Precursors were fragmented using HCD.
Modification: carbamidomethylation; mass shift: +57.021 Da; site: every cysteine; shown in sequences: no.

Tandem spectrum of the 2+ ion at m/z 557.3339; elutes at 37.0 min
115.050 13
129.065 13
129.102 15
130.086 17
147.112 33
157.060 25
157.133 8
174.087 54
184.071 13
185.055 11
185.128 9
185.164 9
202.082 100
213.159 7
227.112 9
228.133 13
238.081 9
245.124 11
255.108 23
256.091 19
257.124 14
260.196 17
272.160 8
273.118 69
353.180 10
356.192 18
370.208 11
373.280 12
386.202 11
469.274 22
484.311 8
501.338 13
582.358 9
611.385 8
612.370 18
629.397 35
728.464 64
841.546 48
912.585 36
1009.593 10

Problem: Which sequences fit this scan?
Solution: NSALVQQLIK - 0.99

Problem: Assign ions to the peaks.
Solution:
b2: 202.08
b3: 273.12
y6: 728.46
a2: 174.09
y7: 841.55
y8: 912.59
y5: 629.40
y1: 147.11
b3-H2O: 255.11
internal-LVQQ: 469.27
b3-NH3: 256.09
internal-VQQ: 356.19
y5-NH3: 612.37
y2: 260.20
y1-NH3: 130.09
y1-H2O: 129.10
internal-QQ: 257.12
internal-VQ: 228.13
b2-H2O: 184.07
y4: 501.34
y3: 373.28
a3: 245.12
b4: 386.20
internal-QQL: 370.21
b2-NH3: 185.06
internal-LV-CO: 185.16
internal-AL: 185.13
y4-NH3: 484.31
internal-SAL: 272.16
internal-AL-CO: 157.13
internal-LV: 213.16

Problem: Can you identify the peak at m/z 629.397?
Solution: m/z 629.397 is assigned as y5, that is, the last 5 residues (QQLIK), charge 1+.

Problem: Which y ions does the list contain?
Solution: y1, y2, y3, y4, y5, y6, y7 and y8.

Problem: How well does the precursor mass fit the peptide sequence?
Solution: The mass error is -1.9 ppm, as the calculated m/z is 557.3350.